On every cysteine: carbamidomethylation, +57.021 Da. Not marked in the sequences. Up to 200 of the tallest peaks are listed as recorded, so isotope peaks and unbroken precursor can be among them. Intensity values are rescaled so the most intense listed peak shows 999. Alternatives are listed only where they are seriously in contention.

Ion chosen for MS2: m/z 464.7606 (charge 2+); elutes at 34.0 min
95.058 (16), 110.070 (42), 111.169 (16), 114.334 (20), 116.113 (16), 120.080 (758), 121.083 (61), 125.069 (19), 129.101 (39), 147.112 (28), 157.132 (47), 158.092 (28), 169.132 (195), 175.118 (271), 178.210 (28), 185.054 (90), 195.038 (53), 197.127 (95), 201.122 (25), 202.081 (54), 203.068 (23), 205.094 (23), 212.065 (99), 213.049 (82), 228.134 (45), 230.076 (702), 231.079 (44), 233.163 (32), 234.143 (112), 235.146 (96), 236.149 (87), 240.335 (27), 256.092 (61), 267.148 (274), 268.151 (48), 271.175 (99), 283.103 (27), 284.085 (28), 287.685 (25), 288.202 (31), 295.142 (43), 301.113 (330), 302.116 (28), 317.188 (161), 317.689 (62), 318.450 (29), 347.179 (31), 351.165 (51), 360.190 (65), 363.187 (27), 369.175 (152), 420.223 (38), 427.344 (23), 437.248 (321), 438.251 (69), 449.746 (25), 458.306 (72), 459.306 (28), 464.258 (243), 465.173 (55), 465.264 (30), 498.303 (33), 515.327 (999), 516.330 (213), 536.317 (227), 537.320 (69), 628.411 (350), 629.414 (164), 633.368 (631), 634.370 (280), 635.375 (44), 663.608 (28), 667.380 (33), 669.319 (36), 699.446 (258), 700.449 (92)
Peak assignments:
y1 +R 175.118
y2 +L 288.202
y4 +GL 458.306
y5 +G 515.327
y6 +I 628.411
y7 +A 699.446
b2 +DN 230.076
b3 +A 301.113
y1-NH3 158.092
y2-NH3 271.175
y5-NH3 498.303
b2-H2O 212.065
b2-NH3 213.049
b3-H2O 283.103
b3-NH3 284.085
a2 202.081
int(IGG) 228.134
b2 isotope 231.079
b3 isotope 302.116
y4 isotope 459.306
y5 isotope 516.330
y6 isotope 629.414
y7 isotope 700.449
Matches:
#1 DNAIGGLLR 0.99
Mods: none; Formula: C39H69N13O13; Error: -7.7 ppm; Explained intensity: 44%; Cleavages seen: 6 of 8; Protein's organism: Flavobacterium johnsoniae; Observed mass: 927.507 Da

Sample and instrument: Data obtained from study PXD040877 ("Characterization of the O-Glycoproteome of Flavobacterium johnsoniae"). The origin of the sample is Flavobacterium johnsoniae UW101. Experimental condition: strain: UW101; material: soluble fraction; extract: SDS-PAGE gel bands, trypsin digest. The protein sample was treated with trypsin for digestion. These spectra were measured on Orbitrap Fusion Lumos.